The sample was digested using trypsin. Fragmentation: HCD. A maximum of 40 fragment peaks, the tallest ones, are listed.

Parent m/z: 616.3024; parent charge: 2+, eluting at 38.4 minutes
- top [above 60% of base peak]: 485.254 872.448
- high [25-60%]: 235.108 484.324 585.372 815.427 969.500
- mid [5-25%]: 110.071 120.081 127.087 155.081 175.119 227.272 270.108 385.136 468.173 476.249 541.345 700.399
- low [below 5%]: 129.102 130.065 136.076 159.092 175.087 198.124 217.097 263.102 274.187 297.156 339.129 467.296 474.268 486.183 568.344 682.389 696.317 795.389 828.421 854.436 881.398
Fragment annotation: {"120.08": "imm F", "127.09": "PG-CO internal", "155.08": "PG internal", "175.12": "y1", "235.11": "a2", "263.10": "b2", "270.11": "PGD internal", "274.19": "y2", "385.14": "PGDD internal", "467.30": "y4-NH3", "476.25": "y9-H2O^2+", "484.32": "y4", "485.25": "y9^2+", "486.18": "PGDDT internal", "568.34": "y5-NH3", "585.37": "y5", "682.39": "y6-H2O", "700.40": "y6", "815.43": "y7", "854.44": "y8-H2O", "872.45": "y8", "969.50": "y9"}
Ranking:
1) DFPGDDTPIVR - confident
Molecular formula: C54H82N14O19
Error: +1.8 ppm
Intensity explained: 90%
Cleavages seen: 8 of 10
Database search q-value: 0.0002
Measured neutral mass: 1230.590 Da
Peptide ends: one end was not made by the enzyme
Residues the ladder does not order: D1-F2, P8-I9